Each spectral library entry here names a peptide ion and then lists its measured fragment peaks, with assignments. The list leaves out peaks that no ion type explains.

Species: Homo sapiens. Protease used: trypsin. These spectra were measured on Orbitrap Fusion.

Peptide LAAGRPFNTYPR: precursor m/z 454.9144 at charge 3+
112.09  0.037 Imm-R-NH3;
115.09  0.065 int AA-CO;
120.08  0.053 Imm-F;
136.08  0.113 Imm-Y;
143.08  0.027 int AA;
157.13  0.276 a2;
158.09  0.032 y1-NH3;
175.12  0.110 y1;
185.13  0.158 b2;
255.15  0.126 y2-NH3;
272.17  0.092 y2;
285.17  0.073 int AGR;
356.21  0.050 int AAGR;
435.24  0.040 y3;
447.73  0.064 y7 2+;
452.26  0.023 b5-NH3;
517.27  0.030 y8-NH3 2+;
536.28  0.035 y4;
537.27  0.040 b10-H2O 2+;
554.29  0.135 y9 2+;
581.30  0.030 y10-NH3 2+;
589.81  1.000 y10 2+;
616.82  0.052 y11-NH3 2+;
625.33  0.912 y11 2+;
797.40  0.057 y6;
877.44  0.023 y7-NH3;
894.45  0.341 y7
Reliability: 99%

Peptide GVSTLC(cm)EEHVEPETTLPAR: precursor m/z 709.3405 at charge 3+
110.07  0.070 Imm-H;
129.10  1.000 a2;
157.10  0.377 b2;
171.08  0.060 int ST-H2O;
175.12  0.160 y1;
189.09  0.067 int ST;
199.11  0.083 int EP-CO;
226.12  0.059 b3-H2O;
227.10  0.090 int EP;
244.13  0.080 b3;
259.09  0.067 int EE;
327.17  0.107 b4-H2O;
343.21  0.291 y3;
433.74  0.065 y8-H2O 2+;
442.75  0.151 y8 2+;
456.30  0.094 y4;
557.17  0.129 int C(cm)EEH;
557.34  0.136 y5;
625.34  0.179 y11 2+;
658.39  0.297 y6;
689.86  0.063 y12 2+;
703.68  0.056 precursor-NH3 3+;
787.43  0.089 y7;
834.89  0.423 y14 2+;
884.49  0.911 y8;
891.43  0.243 y15 2+;
891.93  0.340 y15 2+ M+1;
941.96  0.177 y16 2+;
942.46  0.243 y16 2+ M+1;
967.46  0.143 b18-H2O 2+;
976.46  0.106 b18 2+;
985.47  0.603 y17 2+;
1013.53  0.598 y9;
1112.60  0.264 y10;
1242.52  0.054 b11;
1249.66  0.088 y11
Reliability: 99%

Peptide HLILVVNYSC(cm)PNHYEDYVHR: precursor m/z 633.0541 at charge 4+
110.07  0.376 Imm-H;
136.08  0.993 Imm-Y;
175.12  0.543 y1;
214.12  0.131 int VN;
251.15  0.301 b2;
278.11  0.145 int NY;
312.18  0.247 y2;
476.79  0.175 b8 2+;
477.32  0.749 b4;
548.40  0.212 a5;
559.76  0.180 y8 2+;
574.32  0.225 y4;
576.39  1.000 b5;
656.79  0.228 y10-NH3 2+;
665.31  0.615 y10 2+;
675.46  0.432 b6;
689.34  0.268 y5;
736.82  0.242 y11-H2O 2+;
737.31  0.332 y11-NH3 2+;
745.82  0.382 y11 2+;
789.34  0.573 y12 2+;
789.50  0.288 b7;
818.39  0.373 y6;
870.87  0.311 y13 2+;
871.37  0.473 y13 2+ M+1;
919.38  0.382 y14-NH3 2+;
927.89  0.288 y14 2+;
981.45  0.294 y7;
982.45  0.302 y7 M+1;
1329.61  0.174 y10
Reliability: 99%